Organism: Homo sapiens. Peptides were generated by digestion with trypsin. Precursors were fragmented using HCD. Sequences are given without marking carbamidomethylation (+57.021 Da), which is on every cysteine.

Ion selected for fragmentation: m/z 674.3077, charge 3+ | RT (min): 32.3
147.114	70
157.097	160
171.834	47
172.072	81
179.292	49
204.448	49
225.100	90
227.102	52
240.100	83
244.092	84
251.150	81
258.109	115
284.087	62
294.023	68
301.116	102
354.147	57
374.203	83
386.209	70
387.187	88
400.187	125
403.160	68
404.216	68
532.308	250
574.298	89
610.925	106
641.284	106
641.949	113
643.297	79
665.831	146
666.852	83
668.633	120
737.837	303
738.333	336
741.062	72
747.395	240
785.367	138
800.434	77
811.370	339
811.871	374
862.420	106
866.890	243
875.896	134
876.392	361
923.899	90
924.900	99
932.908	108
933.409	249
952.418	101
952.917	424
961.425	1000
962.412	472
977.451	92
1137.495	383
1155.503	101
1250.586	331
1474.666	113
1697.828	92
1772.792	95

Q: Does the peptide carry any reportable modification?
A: No reportable modification.

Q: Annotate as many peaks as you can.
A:
147.114	y(1) +K
404.216	y(3) +QE
532.308	y(4) +K
747.395	y(6) +SQ
374.203	y(6)^2+
862.420	y(7) +D
977.451	y(8) +D
1137.495	y(9) +C
1250.586	y(10) +L
1474.666	y(12) +SH
737.837	y(12)^2+
811.370	y(13)^2+ +F
875.896	y(14)^2+ +E
932.908	y(15)^2+ +N
961.425	y(16)^2+ +G
641.284	y(16)^3+
157.097	b(2) +VG
400.187	b(4) +NE
386.209	y(3)-H2O
387.187	y(3)-NH3
866.890	y(14)-H2O^2+
923.899	y(15)-H2O^2+
952.418	y(16)-H2O^2+
952.917	y(16)-NH3^2+
668.633	prec-NH3^3+
172.072	internal-GN
225.100	internal-SH
240.100	internal-QE-H2O
244.092	internal-NE
251.150	internal-HL
258.109	internal-QE
301.116	internal-GNE
738.333	y(12)^2+ isotope
811.871	y(13)^2+ isotope

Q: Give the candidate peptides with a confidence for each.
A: VGNEFSHLCDDSQKQEK
Confidence: firm